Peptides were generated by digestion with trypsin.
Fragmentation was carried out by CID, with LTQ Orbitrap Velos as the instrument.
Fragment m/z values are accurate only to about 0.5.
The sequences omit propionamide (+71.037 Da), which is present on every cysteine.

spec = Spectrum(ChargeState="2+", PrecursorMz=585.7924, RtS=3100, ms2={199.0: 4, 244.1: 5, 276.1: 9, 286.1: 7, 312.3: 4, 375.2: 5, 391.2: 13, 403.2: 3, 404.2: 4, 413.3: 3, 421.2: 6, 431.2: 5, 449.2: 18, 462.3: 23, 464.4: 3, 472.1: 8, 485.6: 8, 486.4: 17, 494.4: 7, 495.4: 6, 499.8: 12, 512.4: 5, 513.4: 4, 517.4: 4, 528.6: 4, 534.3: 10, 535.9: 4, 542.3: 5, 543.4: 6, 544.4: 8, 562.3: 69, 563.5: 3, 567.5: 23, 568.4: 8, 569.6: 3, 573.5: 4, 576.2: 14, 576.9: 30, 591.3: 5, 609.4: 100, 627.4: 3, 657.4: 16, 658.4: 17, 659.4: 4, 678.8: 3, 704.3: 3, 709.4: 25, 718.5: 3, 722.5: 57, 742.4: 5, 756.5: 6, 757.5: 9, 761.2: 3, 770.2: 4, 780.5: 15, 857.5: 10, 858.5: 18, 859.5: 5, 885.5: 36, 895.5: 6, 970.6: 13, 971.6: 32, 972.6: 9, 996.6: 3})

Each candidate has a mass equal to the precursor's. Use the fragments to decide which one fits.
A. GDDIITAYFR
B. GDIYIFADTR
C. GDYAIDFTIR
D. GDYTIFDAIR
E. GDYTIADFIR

Selected: B, GDIYIFADTR.

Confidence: very high, 99%
Explained peaks: y(5) at 609.4, b(5) at 562.3, y(6) at 722.5, y(7) at 885.5, precursor-H2O^2+ at 576.9, b(6) at 709.4, y(4) at 462.3, b(4) at 449.2, b(7) at 780.5, y(3) at 391.2, y(8)^2+ at 499.8, a(5) at 534.3, y(2) at 276.1, b(5)-H2O at 544.4, b(3) at 286.1, b(8) at 895.5, a(4) at 421.2, y(5)-H2O at 591.3, b(4)-H2O at 431.2, b(5) isotope at 563.5, b(9) at 996.6